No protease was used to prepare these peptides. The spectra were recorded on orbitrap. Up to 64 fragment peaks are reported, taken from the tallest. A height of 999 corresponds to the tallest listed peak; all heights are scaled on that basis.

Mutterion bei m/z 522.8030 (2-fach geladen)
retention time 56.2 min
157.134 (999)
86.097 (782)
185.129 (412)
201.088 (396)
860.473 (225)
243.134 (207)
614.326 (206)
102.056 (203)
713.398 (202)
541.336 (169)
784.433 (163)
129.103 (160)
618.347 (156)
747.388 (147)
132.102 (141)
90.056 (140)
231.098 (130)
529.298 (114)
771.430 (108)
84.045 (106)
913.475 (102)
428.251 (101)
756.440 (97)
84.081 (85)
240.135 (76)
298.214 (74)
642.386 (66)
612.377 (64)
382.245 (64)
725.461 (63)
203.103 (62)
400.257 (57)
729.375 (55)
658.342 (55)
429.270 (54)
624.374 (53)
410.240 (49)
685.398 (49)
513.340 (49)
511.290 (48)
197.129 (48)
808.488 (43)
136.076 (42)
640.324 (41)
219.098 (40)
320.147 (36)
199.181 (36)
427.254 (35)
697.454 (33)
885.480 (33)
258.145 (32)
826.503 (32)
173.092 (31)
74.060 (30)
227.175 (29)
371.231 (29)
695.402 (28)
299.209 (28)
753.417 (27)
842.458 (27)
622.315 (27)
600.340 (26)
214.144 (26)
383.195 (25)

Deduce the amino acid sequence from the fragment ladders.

The neutral mass is 1043.591 Da for the 2+ precursor at m/z 522.8030.

y fragments, read from the C-terminus, starting with one water and one proton (19.018):
y1 90.056: +71.038 = A
y2 219.098: +129.042 = E
y3 320.147: +101.049 = T
y ion 618.347: +298.200 = a stretch that the mass alone does not identify
y ion 747.388: +129.041 = E
y ion 860.473: +113.085 = L/I
From: last y ion; to: whole peptide (MH+); difference: 184.13 = tentatively A + L/I, order unknown

b ladder from the N-terminus, baseline proton = 1.007:
b2 185.129: +184.122 = tentatively A + L/I, order unknown
b3 298.214: +113.085 = L/I
b4 427.254: +129.040 = E
b6 612.377: +185.123 = tentatively G + K, order unknown
b7 725.461: +113.084 = L/I
b8 826.503: +101.042 = T
Beyond the last b ion, up to the whole peptide (MH+, less water): 200.09 = tentatively A + E, order unknown

Sequence with mass gaps: [184.122]LE[185.123]LTEA. I and L are not distinguished.

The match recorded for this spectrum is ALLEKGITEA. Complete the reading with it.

184.122 = AL (calculated 184.121)
185.123 = KG (calculated 185.116)
Calculated mass 1043.586 Da; observed 1043.591 Da.

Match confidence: 0.99
Labelled peaks: 74.060 immonium T; 84.045 immonium E-18; 84.081 immonium K-17; 86.097 immonium L/I; 90.056 y1; 102.056 immonium E; 157.134 a2; 185.129 b2; 199.181 internal LL-28; 201.088 y2-18; 203.103 internal TE-28; 219.098 y2; 227.175 internal LL; 231.098 internal TE; 240.135 internal EK-18; 243.134 internal LE; 258.145 internal EK; 298.214 b3; 299.209 internal KGI; 320.147 y3; 371.231 internal LEK; 400.257 internal KGIT; 427.254 b4; 428.251 internal LEKG; 600.340 y6-18; 612.377 b6; 618.347 y6; 725.461 b7; 729.375 y7-18; 747.388 y7; 808.488 b8-18; 826.503 b8; 842.458 y8-18; 860.473 y8